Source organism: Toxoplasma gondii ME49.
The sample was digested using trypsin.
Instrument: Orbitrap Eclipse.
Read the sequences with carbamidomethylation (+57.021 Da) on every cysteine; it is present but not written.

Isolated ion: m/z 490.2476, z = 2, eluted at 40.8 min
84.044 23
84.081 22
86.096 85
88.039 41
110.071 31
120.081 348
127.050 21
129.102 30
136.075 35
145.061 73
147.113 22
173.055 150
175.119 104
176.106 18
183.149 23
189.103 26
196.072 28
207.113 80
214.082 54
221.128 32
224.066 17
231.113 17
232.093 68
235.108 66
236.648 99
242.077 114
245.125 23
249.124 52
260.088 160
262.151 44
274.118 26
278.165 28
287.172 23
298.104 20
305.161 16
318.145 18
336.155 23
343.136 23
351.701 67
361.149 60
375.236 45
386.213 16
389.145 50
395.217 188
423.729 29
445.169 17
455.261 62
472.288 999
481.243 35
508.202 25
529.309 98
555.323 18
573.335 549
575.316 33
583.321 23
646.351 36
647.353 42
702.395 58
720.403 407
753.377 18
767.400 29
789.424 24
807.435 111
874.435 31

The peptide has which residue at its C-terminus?
R (arginine).

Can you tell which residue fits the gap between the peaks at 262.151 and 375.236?
Taking the difference yields 113.085, in agreement with leucine or isoleucine (L/I), residue mass 113.084.

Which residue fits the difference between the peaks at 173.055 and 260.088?
Gap: 87.033 | Match: serine (S) | Residue mass: 87.032

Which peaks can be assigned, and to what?
  86.096 imm L/I
  88.039 a1
  120.081 imm F
  145.061 a2
  173.055 b2
  175.119 y1
  207.113 int(SF-28)
  221.128 int(FT-28)
  231.113 int(FT-18)
  232.093 a3
  235.108 int(SF)
  236.648 y4^2
  242.077 b3-18
  245.125 y2-17
  249.124 int(FT)
  260.088 b3
  262.151 y2
  278.165 y5-18^2
  287.172 y5^2
  318.145 int(SFT-18)
  336.155 int(SFT)
  351.701 y6-18^2
  375.236 y3
  389.145 b4-18
  395.217 y7-18^2
  423.729 y8-18^2
  455.261 y4-17
  472.288 y4
  481.243 prec-18^2
  508.202 b5
  555.323 y5-18
  573.335 y5
  702.395 y6-18
  720.403 y6
  789.424 y7-18
  807.435 y7

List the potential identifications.
DGSFTPLSR
Conf.: 99%

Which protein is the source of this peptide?
Protein phosphatase 2C domain-containing protein (TGME49_202610, S8GEE0), residues 661 to 669.

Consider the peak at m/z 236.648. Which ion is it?
The ion y4^2 gives the peak at m/z 236.648; it corresponds to the last 4 residues (PLSR), charge 2+.

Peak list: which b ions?
b2, b3 and b5.

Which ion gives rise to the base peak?
m/z: 472.288 | Ion: y4 | Description: the last 4 residues (PLSR), charge 1+